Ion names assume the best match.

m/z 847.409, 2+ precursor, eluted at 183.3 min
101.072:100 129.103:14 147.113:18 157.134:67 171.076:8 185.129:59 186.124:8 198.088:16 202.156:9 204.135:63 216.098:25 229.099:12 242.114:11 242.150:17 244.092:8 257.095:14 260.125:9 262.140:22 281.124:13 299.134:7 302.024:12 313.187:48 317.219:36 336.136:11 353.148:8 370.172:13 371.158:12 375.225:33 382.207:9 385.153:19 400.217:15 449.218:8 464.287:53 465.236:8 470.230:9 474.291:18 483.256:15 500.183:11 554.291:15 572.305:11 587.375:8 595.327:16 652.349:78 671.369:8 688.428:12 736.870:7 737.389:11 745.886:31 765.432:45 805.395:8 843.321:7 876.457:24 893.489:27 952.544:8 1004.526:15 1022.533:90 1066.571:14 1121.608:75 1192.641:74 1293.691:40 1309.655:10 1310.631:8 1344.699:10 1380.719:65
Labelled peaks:
m/z 147.113: y1 +K
m/z 262.140: y2 +D
m/z 375.225: y3 +I
m/z 474.291: y4 +V
m/z 587.375: y5 +L
m/z 688.428: y6 +T
m/z 952.544: y8 +TY
m/z 1066.571: y9 +N
m/z 1309.655: y11 +DQ
m/z 257.095: b2 +C(+39.99)L
m/z 385.153: b3 +Q
m/z 500.183: b4 +D
m/z 843.321: b7 +QNT
m/z 129.103: y1-H2O
m/z 229.099: a2
m/z 101.072: Q immonium
Leading candidate: C(+39.99)LQDQNTYTLVIDK [0.40]; or another sequence or form [0.60]
Measured neutral mass: 1692.803 Da

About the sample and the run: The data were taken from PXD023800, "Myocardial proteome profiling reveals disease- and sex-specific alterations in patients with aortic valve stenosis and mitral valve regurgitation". The sample under study is from Homo sapiens. Cleavage enzyme: trypsin. The data were collected using HCD fragmentation.